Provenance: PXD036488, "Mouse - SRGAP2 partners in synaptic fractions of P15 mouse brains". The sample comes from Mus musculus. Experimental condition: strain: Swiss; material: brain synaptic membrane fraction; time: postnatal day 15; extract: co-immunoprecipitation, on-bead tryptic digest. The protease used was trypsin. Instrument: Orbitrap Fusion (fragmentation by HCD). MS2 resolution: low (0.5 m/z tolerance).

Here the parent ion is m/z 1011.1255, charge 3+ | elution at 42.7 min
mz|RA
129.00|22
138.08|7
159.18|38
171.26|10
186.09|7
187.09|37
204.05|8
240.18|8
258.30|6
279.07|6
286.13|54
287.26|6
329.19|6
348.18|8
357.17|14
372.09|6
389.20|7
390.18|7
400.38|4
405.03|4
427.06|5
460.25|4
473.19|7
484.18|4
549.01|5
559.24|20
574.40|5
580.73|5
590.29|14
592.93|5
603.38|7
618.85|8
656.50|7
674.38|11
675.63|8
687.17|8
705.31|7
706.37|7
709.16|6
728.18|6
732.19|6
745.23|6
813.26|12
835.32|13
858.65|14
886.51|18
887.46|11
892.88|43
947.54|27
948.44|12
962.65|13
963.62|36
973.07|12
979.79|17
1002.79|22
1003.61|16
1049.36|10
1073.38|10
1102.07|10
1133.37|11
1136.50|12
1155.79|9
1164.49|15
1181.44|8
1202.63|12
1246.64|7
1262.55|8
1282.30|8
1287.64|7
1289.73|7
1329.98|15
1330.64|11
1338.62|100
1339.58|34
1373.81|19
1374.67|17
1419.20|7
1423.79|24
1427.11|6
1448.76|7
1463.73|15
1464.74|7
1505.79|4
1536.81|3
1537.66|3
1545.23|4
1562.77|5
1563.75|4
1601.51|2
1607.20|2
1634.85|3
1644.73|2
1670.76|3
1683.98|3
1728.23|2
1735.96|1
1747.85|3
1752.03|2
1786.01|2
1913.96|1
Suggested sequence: SVVAPSLEQYKNDESGFMNDDDNKNSK (high)
Molecular formula: C126H195N35O50S; Monoisotopic mass: 3030.3513 Da; Mass error: +1.1 ppm; Matched intensity: 34%; Protein match: Pro-MCH (Pmch, P56942); Species: Mus musculus; Precursor neutral mass: 3030.355 Da
Peak identities: y3+ +NSK 348.18, y5+ +NK 590.29, y6+ +D 705.31, y9+ +NDD 1049.36, y15++ 858.65, y17++ +KN 979.79, y22++ 1289.73, y23+++ +P 892.88, y24++ +A 1373.81, b2+ +SV 187.09, b3+ +V 286.13, b4+ +A 357.17, b11+ 1202.63, b21++ 1164.49, b26+++ 962.65, y1-H2O+ 129.00, y23-H2O+++ 886.51, y26-H2O++ 1463.73, a2+ 159.18, a3+ 258.30, a4+ 329.19